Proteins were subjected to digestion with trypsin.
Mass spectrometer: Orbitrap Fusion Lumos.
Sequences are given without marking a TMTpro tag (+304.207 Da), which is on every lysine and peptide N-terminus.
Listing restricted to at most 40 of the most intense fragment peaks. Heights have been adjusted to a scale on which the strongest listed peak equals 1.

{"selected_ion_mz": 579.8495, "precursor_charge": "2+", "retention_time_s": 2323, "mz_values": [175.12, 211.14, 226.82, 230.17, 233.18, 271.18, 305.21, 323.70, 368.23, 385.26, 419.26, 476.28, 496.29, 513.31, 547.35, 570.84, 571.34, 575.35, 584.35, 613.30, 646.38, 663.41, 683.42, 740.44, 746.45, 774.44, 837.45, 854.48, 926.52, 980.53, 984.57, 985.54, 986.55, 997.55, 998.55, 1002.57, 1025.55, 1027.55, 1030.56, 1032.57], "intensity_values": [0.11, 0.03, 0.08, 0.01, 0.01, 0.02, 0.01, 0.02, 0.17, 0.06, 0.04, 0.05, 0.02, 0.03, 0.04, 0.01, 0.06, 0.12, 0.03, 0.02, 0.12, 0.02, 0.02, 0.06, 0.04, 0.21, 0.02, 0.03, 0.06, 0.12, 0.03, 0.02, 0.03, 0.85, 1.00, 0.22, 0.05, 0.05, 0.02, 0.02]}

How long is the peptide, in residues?
Peptide length = 8 residues.

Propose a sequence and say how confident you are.
NGVAQPLR - 99%

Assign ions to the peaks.
y1 = 175.12, y2-NH3 = 271.18, cleaved tag = 305.21, y3-NH3 = 368.23, y3 = 385.26, b1 = 419.26, b2 = 476.28, y4-NH3 = 496.29, y4 = 513.31, a3 = 547.35, precursor-H2O(2+) = 570.84, precursor-NH3(2+) = 571.34, b3 = 575.35, y5 = 584.35, b4 = 646.38, y6 = 683.42, y7 = 740.44, a5 = 746.45, b5 = 774.44, b7 = 984.57